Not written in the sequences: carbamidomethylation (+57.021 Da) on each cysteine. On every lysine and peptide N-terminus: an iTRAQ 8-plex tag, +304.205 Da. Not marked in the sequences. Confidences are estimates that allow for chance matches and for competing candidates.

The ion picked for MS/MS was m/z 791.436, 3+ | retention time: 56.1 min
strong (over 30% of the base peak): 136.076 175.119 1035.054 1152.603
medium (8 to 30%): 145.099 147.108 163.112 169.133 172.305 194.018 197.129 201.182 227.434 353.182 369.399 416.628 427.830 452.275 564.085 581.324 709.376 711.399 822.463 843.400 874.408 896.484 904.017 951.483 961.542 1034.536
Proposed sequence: FEQLELRPVLYNYLDR (0.99)
Mods: only the fixed ones; Formula: C103[13C]7H170N27[15N]O30; Calculated monoisotopic mass: 2371.2843 Da; Matched intensity: 56%; Species: Capra hircus
Annotated peaks: 175.119 y1 | 843.400 y6 | 1152.603 y9 | 711.399 y11^2 | 896.484 y14^2 | 452.275 b1 | 581.324 b2 | 709.376 b3 | 822.463 b4 | 904.017 b12^2 | 169.133 internal PV-28 | 197.129 internal PV | 136.076 imm. Y

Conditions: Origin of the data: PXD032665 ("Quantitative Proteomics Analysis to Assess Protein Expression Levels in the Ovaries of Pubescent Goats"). Source organism: Capra hircus. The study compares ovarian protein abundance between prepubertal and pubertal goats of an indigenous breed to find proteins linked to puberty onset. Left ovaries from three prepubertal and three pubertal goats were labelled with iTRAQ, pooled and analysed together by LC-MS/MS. Conditions of this sample: strain: Anhui white goat; material: ovary; itraq mix: prepubertal and pubertal ovaries. Protein cleavage by trypsin. Instrument | Q Exactive HF.